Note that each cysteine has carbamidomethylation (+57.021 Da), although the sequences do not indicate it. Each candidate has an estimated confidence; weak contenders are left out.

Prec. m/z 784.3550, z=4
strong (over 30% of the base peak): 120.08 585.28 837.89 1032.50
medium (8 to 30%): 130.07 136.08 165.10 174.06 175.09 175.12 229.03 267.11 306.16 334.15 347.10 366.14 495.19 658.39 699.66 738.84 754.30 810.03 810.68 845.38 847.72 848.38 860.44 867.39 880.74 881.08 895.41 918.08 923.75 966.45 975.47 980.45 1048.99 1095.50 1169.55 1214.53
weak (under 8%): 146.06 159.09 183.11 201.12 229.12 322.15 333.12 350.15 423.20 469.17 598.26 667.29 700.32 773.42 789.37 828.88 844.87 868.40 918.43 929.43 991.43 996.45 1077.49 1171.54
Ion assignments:
ion	m/z
y1+	175.12
y5+	658.39
y6+	773.42
y7+	860.44
y8+	975.47
y9+	1032.50
y10+	1169.55
y10++	585.28
y13++	738.84
y14++	789.37
y15++	837.89
y16++	895.41
y18++	980.45
y19++	1048.99
y19+++	699.66
y22++	1214.53
y22+++	810.03
y23+++	847.72
y24+++	880.74
y25+++	923.75
y26+++	996.45
b2+	366.14
b3+	495.19
y15-H2O++	828.88
internal IS-H2O	183.11
internal IS	201.12
internal EV	229.12
internal EH	267.11
internal HGID	423.20
internal SDEH	469.17
Imm-F	120.08
Imm-Y	136.08
Imm-W	159.09
Best candidate: FW(diox)EVISDEHGIDPTGSYHGDSDLQLER, probability 85%; else something unlisted, probability 15%
PTMs: dioxidation on W2 | Chemical formula: C136H196N36O50 | Calculated monoisotopic mass: 3133.3901 Da | Precursor error: +0.3 ppm | Cleavages seen: 18 of 26 | Stretches of unproven order: S6-E8, G10-I11, G15-Y17, L23-E26

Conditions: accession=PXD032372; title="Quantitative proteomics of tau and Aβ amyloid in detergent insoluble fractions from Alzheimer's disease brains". Species of origin: Homo sapiens. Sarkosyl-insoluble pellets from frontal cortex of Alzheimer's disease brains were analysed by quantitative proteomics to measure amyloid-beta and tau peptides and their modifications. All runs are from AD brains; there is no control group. Enzyme used for proteolysis: trypsin. Instrument: Orbitrap Eclipse; fragmentation: HCD.